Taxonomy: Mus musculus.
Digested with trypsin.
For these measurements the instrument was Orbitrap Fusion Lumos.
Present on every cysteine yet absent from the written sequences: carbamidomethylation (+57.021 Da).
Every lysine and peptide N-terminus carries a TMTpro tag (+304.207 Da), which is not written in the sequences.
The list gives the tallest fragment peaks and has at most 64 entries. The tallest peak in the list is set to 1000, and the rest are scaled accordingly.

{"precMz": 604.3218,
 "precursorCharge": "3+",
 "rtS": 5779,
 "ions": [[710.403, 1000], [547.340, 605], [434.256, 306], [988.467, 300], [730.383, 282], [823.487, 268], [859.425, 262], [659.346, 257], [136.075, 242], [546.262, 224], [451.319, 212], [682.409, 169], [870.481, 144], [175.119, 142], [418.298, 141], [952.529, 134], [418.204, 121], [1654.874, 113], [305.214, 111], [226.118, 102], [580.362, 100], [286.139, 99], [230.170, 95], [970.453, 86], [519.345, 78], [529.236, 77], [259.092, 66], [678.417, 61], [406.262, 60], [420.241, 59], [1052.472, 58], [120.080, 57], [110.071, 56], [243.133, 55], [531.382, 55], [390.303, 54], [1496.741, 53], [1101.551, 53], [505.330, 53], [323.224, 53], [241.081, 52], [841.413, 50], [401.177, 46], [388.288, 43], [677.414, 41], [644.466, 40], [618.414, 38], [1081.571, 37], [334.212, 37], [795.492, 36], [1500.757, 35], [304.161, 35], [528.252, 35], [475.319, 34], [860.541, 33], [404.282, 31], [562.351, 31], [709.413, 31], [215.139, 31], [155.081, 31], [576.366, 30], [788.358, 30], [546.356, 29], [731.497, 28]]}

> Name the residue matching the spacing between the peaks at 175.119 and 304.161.
The difference is 129.042, which corresponds to glutamate (E), residue mass 129.043.

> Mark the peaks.
y1 +R (175.119), y2 +E (304.161), y3 +N (418.204), y4 +Q (546.262), y5 +L (659.346), y6 +A (730.383), y7 +E (859.425), y8 +E (988.467), y9 +I (1101.551), b1 +E (434.256), b2 +L (547.340), b3 +Y (710.403), b4 +I (823.487), b5 +E (952.529), b6 +E (1081.571), y3-NH3 (401.177), y4-H2O (528.252), y4-NH3 (529.236), y7-H2O (841.413), y8-H2O (970.453), a1 (406.262), a2 (519.345), a3 (682.409), a4 (795.492), IE-CO internal (215.139), EE-H2O internal (241.081), IE internal (243.133), EE internal (259.092), immonium Y (136.075), whole tag (305.214)

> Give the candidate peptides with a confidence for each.
ELYIEEALQNER
Est. probability: 99%

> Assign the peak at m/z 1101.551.
The peak at m/z 1101.551 is the ion y9, which here means the last 9 residues (IEEALQNER), charge 1+.

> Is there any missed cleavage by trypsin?
Zero.